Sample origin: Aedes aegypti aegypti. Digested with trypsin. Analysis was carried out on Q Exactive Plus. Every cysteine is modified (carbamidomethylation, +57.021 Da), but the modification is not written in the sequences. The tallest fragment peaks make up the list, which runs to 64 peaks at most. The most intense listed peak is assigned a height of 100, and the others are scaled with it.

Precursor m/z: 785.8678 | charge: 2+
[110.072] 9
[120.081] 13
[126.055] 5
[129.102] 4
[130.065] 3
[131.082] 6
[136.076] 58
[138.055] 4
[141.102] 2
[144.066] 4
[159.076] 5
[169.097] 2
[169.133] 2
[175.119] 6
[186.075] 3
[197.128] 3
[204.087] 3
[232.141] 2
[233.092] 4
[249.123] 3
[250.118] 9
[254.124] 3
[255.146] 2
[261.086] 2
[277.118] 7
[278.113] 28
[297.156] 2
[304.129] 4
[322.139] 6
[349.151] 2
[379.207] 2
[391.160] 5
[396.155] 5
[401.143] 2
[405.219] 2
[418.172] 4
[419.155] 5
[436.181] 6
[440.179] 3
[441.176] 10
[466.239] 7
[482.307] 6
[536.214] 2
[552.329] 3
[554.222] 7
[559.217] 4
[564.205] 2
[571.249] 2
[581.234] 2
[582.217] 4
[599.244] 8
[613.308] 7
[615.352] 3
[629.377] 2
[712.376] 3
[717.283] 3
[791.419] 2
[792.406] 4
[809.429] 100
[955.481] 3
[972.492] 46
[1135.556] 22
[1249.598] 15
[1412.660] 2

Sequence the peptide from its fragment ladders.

Precursor record: m/z 785.8678 | charge 2+ | neutral mass 1569.721 Da.

Take water plus a proton (19.018) as the start and read the y series from the C-terminus:
y1 175.119: +156.101 = R
y2 232.141: +57.022 = G
y3 379.207: +147.066 = F
y4 466.239: +87.032 = S
y5 613.308: +147.069 = F
y6 712.376: +99.068 = V
y7 809.429: +97.053 = P
y8 972.492: +163.063 = Y
y9 1135.556: +163.064 = Y
y10 1249.598: +114.042 = N
y11 1412.660: +163.062 = Y
Step from the final y ion to the whole peptide (MH+): 158.07 = tentatively A + S, or G + T, order unknown

b series (read from the N-terminus; start 1.007, a proton):
b2 159.076: +158.069 = tentatively A + S, or G + T, order unknown
b3 322.139: +163.063 = Y
b4 436.181: +114.042 = N
b5 599.244: +163.063 = Y

Reading, N- to C-terminus: [gap 158.069]YNYYPVFSFGR (unresolved stretches are given as masses).

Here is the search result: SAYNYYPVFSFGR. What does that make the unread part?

SA weighs 158.069, for the gap of 158.069.
Calculated mass 1569.725 Da; observed 1569.721 Da.

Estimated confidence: 99%
Annotation: 809.429 y7, 136.076 imm. Y, 972.492 y8, 278.113 int. YN, 1135.556 y9, 1249.598 y10, 120.081 imm. F, 441.176 int. YNY, 250.118 int. YN-CO, 599.244 b5, 613.308 y5, 466.239 y4, 322.139 b3, 436.181 b4, 131.082 a2, 175.119 y1, 159.076 b2, 419.155 b4-NH3, 418.172 b4-H2O, 304.129 b3-H2O, 792.406 y7-NH3, 582.217 b5-NH3, 712.376 y6, 197.128 int. PV, 571.249 a5, 379.207 y3, 232.141 y2, 1412.660 y11, 581.234 b5-H2O, 405.219 y7^2+, 349.151 int. AYN, 169.133 int. PV-CO, 791.419 y7-H2O